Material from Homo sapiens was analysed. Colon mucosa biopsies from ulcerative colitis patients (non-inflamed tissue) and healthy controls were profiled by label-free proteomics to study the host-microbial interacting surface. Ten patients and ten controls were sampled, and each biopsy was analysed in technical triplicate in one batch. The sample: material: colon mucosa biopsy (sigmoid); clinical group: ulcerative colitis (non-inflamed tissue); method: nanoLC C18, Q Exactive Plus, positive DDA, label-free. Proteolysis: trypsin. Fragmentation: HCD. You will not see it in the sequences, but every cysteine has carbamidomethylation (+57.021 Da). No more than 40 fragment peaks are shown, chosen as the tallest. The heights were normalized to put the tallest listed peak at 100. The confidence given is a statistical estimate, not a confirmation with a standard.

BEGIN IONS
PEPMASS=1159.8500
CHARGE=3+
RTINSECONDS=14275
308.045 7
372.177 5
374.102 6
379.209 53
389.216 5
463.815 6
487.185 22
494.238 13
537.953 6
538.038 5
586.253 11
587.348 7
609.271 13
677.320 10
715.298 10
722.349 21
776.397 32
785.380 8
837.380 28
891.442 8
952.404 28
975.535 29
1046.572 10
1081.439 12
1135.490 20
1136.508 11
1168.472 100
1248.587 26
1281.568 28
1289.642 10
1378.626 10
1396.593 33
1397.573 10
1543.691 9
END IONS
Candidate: KADYQAVDDEIEANLEEFDISEDDIDDGFR picked at isotope +1
Confidence: good
Modifications: none | Intensity explained: 69% | Bonds covered: 14 of 29 | Species: Homo sapiens | Order not shown by the fragments: K1-A6, D8-E10, E12-F18, G28-R30
Peaks accounted for: 372.177: int. EIE | 379.209: y3 | 494.238: y4 | 609.271: y5 | 677.320: b6 | 722.349: y6 | 776.397: b7 | 837.380: y7 | 952.404: y8 | 1081.439: y9 | 1135.490: b10 | 1168.472: y10 | 1248.587: b11 | 1281.568: y11 | 1396.593: y12